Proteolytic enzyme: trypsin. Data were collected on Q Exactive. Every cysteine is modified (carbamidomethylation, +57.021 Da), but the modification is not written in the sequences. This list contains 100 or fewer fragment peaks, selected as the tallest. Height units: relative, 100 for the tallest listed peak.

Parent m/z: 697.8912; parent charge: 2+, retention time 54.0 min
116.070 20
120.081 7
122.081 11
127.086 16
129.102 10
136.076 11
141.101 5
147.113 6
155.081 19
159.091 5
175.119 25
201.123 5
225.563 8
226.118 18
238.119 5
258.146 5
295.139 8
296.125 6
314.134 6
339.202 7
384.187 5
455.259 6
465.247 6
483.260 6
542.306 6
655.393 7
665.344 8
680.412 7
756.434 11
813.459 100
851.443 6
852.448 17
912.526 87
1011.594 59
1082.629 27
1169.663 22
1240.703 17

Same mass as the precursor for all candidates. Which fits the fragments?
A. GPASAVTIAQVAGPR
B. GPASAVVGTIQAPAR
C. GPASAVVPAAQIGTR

B - GPASAVVGTIQAPAR. Matching b and y ions: 10 for A, 14 for B and 11 for C.

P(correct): 0.99
Fragment ions: 127.086 a_2, 155.081 b_2, 175.119 y_1, 226.118 b_3, 258.146 internal-SAV, 295.139 b_4-H2O, 384.187 b_5, 455.259 a_6, 465.247 b_6-H2O, 483.260 b_6, 542.306 y_5, 655.393 y_6, 756.434 y_7, 813.459 y_8, 912.526 y_9, 1011.594 y_10, 1082.629 y_11, 1169.663 y_12, 1240.703 y_13